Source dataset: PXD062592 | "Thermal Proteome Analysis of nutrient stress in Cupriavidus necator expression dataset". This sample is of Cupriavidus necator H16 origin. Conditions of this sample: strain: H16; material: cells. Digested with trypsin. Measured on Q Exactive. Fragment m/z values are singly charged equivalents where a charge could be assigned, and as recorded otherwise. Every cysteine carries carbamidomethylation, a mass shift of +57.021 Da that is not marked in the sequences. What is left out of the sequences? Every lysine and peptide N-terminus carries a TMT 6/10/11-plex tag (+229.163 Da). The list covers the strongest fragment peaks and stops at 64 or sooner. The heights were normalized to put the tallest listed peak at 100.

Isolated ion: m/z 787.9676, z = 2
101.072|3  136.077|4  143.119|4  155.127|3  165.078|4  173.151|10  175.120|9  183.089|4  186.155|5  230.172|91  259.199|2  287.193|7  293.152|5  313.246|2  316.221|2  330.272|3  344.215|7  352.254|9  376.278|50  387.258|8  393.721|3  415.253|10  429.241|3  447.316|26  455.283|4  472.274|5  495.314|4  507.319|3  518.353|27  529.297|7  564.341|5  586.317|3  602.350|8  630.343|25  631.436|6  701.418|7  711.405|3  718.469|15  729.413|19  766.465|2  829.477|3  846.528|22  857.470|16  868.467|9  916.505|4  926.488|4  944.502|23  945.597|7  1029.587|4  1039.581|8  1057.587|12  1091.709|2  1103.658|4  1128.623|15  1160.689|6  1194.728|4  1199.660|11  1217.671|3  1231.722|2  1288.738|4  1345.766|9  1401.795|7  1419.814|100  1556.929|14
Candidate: GGAGGTVGASIAAK
Posterior probability: 99%
Modifications: only the fixed ones
Chemical formula: C62[13C]8H121N17[15N]2O21
Calculated monoisotopic mass: 1573.9194 Da
Precursor mass error: +0.8 ppm
Bond coverage: 12 of 13
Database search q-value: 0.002
Protein: Probable extra-cytoplasmic solute receptor (H16_A2980, Q0K7G5)
Location: 82-95
Measured neutral mass: 1573.921 Da
Stretches of unproven order: G8-A9
Marked peaks:
101.072|3 [?]  136.077|4 [?]  143.119|4 [?]  155.127|3 [?]  165.078|4 [?]  173.151|10 [?]  175.120|9 [?]  183.089|4 [?]  186.155|5 [?]  230.172|91 [cleaved tag]  259.199|2 [a1]  287.193|7 [b1]  293.152|5 [?]  313.246|2 [?]  316.221|2 [a2]  330.272|3 [?]  344.215|7 [b2]  352.254|9 [?]  376.278|50 [y1]  387.258|8 [a3]  393.721|3 [?]  415.253|10 [b3]  429.241|3 [?]  447.316|26 [y2]  455.283|4 [?]  472.274|5 [b4]  495.314|4 [?]  507.319|3 [?]  518.353|27 [y3]  529.297|7 [b5]  564.341|5 [?]  586.317|3 [?]  602.350|8 [a6]  630.343|25 [b6]  631.436|6 [y4]  701.418|7 [a7]  711.405|3 [b7-H2O]  718.469|15 [y5]  729.413|19 [b7]  766.465|2 [?]  829.477|3 [a9]  846.528|22 [y7]  857.470|16 [b9]  868.467|9 [?]  916.505|4 [a10]  926.488|4 [b10-H2O]  944.502|23 [b10]  945.597|7 [y8]  1029.587|4 [a11]  1039.581|8 [b11-H2O]  1057.587|12 [b11]  1091.709|2 [?]  1103.658|4 [y10]  1128.623|15 [b12]  1160.689|6 [y11]  1194.728|4 [?]  1199.660|11 [b13]  1217.671|3 [?]  1231.722|2 [y12]  1288.738|4 [y13]  1345.766|9 [?]  1401.795|7 [?]  1419.814|100 [?]  1556.929|14 [?]